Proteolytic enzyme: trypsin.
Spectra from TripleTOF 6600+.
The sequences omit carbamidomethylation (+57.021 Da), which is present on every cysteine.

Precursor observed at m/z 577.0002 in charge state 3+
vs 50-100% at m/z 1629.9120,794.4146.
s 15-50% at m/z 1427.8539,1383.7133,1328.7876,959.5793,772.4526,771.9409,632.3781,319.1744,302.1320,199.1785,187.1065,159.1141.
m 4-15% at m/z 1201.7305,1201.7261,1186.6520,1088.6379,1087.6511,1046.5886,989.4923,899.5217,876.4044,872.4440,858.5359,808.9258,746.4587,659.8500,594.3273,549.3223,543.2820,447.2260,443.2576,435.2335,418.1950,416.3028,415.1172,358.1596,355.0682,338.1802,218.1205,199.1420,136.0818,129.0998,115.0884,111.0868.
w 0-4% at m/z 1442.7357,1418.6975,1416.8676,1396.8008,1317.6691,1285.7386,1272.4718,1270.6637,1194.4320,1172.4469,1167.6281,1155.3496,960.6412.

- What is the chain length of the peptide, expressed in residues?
  Length: 15 residues.

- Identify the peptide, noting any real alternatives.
  VSDVQLQTLLSELRK
Match confidence: very high

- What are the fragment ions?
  {"159.11": "a2", "187.11": "b2", "302.13": "b3", "416.30": "y3", "632.38": "y5", "771.94": "y13^2", "858.54": "y7", "959.58": "y8", "1087.65": "y9", "1167.63": "b11-NH3", "1328.79": "y11", "1427.85": "y12", "1629.91": "y14"}

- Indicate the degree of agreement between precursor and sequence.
  Calculated m/z 577.0000 implies an error of +0.4 ppm.

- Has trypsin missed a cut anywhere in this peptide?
  1 left uncut: after R14.

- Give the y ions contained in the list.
  y3, y5, y7, y8, y9, y11, y12, y13 and y14.